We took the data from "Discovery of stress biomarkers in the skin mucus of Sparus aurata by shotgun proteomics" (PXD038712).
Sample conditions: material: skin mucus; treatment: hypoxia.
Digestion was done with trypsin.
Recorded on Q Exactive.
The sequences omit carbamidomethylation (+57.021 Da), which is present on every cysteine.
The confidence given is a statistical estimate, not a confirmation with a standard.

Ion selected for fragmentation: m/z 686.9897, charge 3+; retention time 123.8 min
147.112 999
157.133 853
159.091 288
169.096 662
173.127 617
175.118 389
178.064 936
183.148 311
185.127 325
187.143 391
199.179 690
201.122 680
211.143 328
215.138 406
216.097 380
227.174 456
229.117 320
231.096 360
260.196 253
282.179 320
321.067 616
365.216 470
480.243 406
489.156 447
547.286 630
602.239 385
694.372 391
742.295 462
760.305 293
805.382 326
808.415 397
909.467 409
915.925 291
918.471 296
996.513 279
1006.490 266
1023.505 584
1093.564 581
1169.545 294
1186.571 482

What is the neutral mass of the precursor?
2057.947 Da. Working: subtract the proton mass 1.00728 from the m/z, then multiply by 3.

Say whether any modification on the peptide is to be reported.
Negative.

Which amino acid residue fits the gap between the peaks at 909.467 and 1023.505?
Peak-to-peak difference 114.038; matches asparagine (N), residue mass 114.043.

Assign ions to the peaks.
- y1, 147.11
- y3, 365.22
- y4, 480.24
- y6, 694.37
- y7, 808.42
- y8, 909.47
- y9, 1023.51
- y10, 1186.57
- b2, 321.07
- b4, 489.16
- b5, 602.24
- b7, 760.31
- y10-NH3, 1169.55
- b7-H2O, 742.30
- int(PAI), 282.18

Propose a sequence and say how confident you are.
1) CCPAIGTLYNTNTLDAFK - 99%